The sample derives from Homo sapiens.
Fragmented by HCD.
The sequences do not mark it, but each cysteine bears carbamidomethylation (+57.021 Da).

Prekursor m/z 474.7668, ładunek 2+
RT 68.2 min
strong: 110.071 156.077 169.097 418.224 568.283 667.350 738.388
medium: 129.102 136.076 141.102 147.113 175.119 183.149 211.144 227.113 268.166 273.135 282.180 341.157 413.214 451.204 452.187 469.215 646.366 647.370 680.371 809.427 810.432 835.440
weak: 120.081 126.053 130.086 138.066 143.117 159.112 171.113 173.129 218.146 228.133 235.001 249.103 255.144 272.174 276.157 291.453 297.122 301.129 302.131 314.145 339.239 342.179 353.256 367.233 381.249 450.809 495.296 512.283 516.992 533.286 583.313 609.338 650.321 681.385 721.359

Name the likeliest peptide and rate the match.
LPAVVQNAH - 99%

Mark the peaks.
418.224 = y8^2, 738.388 = y7, 169.097 = int(PA), 568.283 = y5, 110.071 = imm(H), 667.350 = y6, 156.077 = y1, 141.102 = int(PA-CO), 268.166 = int(PAV), 183.149 = a2, 211.144 = b2, 835.440 = y8, 469.215 = y4, 282.180 = b3, 341.157 = y3, 452.187 = y4-NH3, 227.113 = y2, 413.214 = int(VQNA), 451.204 = y4-H2O, 367.233 = int(PAVV), 353.256 = a4, 721.359 = y7-NH3, 650.321 = y6-NH3, 381.249 = b4, 143.117 = int(AV-CO), 314.145 = int(QNA), 228.133 = int(VQ), 609.338 = int(PAVVQN), 342.179 = int(VQN), 171.113 = int(AV), 138.066 = y1-H2O

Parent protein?
L-fucose kinase (FCSK, Q8N0W3), residues 953 to 961.

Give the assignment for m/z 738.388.
Peak m/z 738.388 -> y7: the last 7 residues (AVVQNAH), charge 1+.

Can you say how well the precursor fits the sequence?
Referenced to the computed m/z of 474.7667, the error is +0.2 ppm.